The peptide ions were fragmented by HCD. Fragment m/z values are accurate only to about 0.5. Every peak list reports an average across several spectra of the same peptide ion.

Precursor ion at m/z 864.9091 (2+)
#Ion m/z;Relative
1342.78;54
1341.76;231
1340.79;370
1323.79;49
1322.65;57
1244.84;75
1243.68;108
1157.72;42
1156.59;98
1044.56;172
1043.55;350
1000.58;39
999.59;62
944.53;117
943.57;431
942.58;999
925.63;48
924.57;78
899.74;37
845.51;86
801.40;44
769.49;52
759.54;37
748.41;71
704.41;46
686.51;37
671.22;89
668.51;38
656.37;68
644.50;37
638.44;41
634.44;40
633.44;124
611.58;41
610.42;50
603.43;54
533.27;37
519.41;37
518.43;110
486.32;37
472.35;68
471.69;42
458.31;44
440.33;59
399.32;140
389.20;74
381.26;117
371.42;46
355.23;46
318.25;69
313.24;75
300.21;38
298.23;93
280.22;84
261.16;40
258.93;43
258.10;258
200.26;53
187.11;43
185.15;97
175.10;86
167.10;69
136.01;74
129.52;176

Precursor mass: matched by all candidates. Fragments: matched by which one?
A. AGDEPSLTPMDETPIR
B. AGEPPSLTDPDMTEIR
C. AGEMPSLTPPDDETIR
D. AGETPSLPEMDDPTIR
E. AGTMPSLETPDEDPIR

C, sequence AGEMPSLTPPDDETIR.

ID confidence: confident
Explained peaks: y1 = 175.10, b3 = 258.10, b4 = 389.20, a5 = 458.31, b5 = 486.32, y4 = 518.43, y4+i = 519.41, y5 = 633.44, y5+i = 634.44, b7-18 = 668.51, y12^2 = 671.22, b7 = 686.51, y6 = 748.41, a8 = 759.54, b8-18 = 769.49, y7 = 845.51, y8-18 = 924.57, y8-18+i = 925.63, y8 = 942.58, y8+i = 943.57, y9 = 1043.55, y9+i = 1044.56, y10 = 1156.59, y10+i = 1157.72, y11 = 1243.68, y11+i = 1244.84, b13-18 = 1322.65, y12 = 1340.79, y12+i = 1341.76